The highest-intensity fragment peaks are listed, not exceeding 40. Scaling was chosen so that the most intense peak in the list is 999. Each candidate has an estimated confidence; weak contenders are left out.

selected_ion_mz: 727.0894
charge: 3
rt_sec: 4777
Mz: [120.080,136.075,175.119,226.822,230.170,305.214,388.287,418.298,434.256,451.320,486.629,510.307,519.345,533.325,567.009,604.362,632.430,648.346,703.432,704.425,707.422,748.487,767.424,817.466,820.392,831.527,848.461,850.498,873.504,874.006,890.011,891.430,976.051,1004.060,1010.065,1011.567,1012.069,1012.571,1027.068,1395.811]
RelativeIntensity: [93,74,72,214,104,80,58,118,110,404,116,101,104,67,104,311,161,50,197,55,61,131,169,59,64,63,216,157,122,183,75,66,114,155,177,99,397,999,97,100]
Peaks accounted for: y1 at 175.119, y8 at 848.461, y16++ at 873.504, b1 at 434.256, b3 at 604.362, b4 at 767.424, y13-NH3 at 1395.811, a2 at 519.345, immonium Y at 136.075, cleaved tag at 305.214, y16++ 13C at 874.006
Possible peptides:
1. [TMTpro]-EIGYPLVVRPSYVLGGR: 0.90
Modified residues: a TMTpro tag on the N-terminus | Theoretical neutral mass: 2178.2486 Da | Explained intensity: 25% | Precursor neutral mass: 2178.246 Da | Order taken from the database: I2-G3, P5-R9, P10-G16

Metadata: The digest was prepared with trypsin. Measured on Orbitrap Fusion Lumos.